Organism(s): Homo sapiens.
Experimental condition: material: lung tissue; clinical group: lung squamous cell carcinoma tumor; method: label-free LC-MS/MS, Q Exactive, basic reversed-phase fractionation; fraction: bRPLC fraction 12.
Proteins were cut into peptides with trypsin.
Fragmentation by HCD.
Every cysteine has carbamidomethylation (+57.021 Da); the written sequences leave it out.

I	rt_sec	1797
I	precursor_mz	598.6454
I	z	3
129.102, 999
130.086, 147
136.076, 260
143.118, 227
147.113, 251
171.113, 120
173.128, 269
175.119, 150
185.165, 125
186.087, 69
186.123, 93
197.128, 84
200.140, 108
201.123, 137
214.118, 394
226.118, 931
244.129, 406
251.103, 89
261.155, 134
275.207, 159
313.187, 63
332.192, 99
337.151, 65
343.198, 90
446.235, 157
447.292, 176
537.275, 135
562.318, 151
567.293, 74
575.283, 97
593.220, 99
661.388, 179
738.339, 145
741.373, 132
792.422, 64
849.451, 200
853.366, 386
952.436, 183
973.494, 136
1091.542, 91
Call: (+43.01)-GLVDKFNQGMVDTAKK [very strong]
Modifications: carbamylation on the N-terminus
Elemental formula: C77H128N22O25S
Precursor error: +0.1 ppm
Source protein: Protein disulfide isomerase CRELD2 (CRELD2, Q6UXH1)
Protein positions: 36-51
Measured neutral mass: 1792.914 Da
Labelled peaks:
147.113	y(1)
275.207	y(2)
447.292	y(4)
562.318	y(5)
661.388	y(6)
792.422	y(7)
849.451	y(8)
1091.542	y(10)
741.373	y(13)²⁺
214.118	b(2)
313.187	b(3)
129.102	y(1)-H2O
130.086	y(1)-NH3
537.275	y(10)-H2O²⁺
186.123	a(2)
343.198	internal VDK